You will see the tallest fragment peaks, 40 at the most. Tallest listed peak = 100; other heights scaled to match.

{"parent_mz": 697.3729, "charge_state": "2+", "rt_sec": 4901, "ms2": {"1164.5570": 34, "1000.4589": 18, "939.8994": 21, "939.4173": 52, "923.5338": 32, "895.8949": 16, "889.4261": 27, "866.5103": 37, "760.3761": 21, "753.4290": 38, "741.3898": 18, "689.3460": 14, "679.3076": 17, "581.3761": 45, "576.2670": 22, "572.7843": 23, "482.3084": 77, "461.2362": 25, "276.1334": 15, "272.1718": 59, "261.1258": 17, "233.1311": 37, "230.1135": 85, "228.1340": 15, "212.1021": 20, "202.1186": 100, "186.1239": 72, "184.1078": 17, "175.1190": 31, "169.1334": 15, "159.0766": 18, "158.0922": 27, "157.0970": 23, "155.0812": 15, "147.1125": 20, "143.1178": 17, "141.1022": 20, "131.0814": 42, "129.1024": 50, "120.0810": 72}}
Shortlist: {"IGGNEGID[+57.0215]VPIPR": 0.85, "anything else": 0.15}
Mods: carbamidomethylation on D8; Chemical formula: C60H100N18O20; Calculated monoisotopic mass: 1392.7361 Da; Explained intensity: 29%; Cleavages seen: 8 of 12; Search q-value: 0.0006; Protein match: Far upstream element-binding protein 1 (FUBP1, Q96AE4); Organism: Homo sapiens; Precursor neutral mass: 1392.731 Da
Marked peaks: a2+ 143.1178, y1-NH3+ 158.0922, y1+ 175.1190, b3+ 228.1340, y2+ 272.1718, y4+ 482.3084, y5+ 581.3761, y6+ 753.4290, y7+ 866.5103, y8+ 923.5338

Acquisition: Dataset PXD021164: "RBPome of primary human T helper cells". The material is from Homo sapiens. The sample: material: CD4+ T helper cells (TH0 culture); treatment: UV crosslinking; extract: oligo-dT RNA interactome capture eluate, RNase treated. The digesting enzyme was trypsin. Run on Q Exactive HF, fragmented with HCD.